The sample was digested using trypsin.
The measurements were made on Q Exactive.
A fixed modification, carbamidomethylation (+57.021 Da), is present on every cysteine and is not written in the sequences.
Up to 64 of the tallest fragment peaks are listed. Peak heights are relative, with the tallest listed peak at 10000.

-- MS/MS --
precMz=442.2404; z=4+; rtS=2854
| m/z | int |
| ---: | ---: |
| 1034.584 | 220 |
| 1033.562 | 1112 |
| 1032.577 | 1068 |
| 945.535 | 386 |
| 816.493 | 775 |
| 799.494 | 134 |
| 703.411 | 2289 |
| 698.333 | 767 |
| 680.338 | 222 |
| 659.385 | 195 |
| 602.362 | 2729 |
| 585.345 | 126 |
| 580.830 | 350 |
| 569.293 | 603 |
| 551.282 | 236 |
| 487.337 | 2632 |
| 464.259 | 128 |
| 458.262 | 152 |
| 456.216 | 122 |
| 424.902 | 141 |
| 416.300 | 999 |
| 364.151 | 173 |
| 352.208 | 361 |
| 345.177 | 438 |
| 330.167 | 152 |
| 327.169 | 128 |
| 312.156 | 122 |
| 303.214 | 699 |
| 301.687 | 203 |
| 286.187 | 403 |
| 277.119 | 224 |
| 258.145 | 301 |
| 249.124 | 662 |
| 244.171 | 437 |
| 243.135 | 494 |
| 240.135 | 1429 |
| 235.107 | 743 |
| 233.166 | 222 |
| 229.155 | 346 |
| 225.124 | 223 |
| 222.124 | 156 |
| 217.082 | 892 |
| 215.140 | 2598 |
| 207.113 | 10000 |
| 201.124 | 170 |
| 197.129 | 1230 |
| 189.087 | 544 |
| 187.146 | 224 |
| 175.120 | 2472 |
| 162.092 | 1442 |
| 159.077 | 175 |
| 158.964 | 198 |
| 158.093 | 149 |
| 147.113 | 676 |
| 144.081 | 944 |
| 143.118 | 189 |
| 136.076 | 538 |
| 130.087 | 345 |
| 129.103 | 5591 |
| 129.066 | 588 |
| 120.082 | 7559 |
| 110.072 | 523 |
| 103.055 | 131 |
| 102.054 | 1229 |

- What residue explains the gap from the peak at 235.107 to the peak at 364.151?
  Delta = 129.044; match: glutamate (E) (residue mass 129.043).

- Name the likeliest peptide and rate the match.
  * SFEIEKSELTDALKR	very strong

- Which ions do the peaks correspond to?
  102.05 imm. E | 120.08 imm. F | 158.09 y1-NH3 | 175.12 y1 | 187.15 int. LT-CO | 189.09 int. SE-CO | 197.13 int. LT-H2O | 207.11 a2 | 215.14 int. LT | 217.08 int. SE | 225.12 int. EI-H2O | 235.11 b2 | 240.14 int. EK-H2O | 243.14 int. EI | 244.17 y4 2+ | 249.12 int. FE-CO | 258.15 int. EK | 277.12 int. FE | 286.19 y2-NH3 | 301.69 y5 2+ | 303.21 y2 | 312.16 int. SEL-H2O | 327.17 int. EKS-H2O | 330.17 int. SEL | 345.18 int. EKS | 352.21 y6 2+ | 364.15 b3 | 416.30 y3 | 458.26 int. IEKS | 487.34 y4 | 580.83 y10 2+ | 602.36 y5 | 703.41 y6 | 816.49 y7 | 945.54 y8 | 1032.58 y9

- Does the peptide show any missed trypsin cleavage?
  Total missed: 2 (after K6 and K14).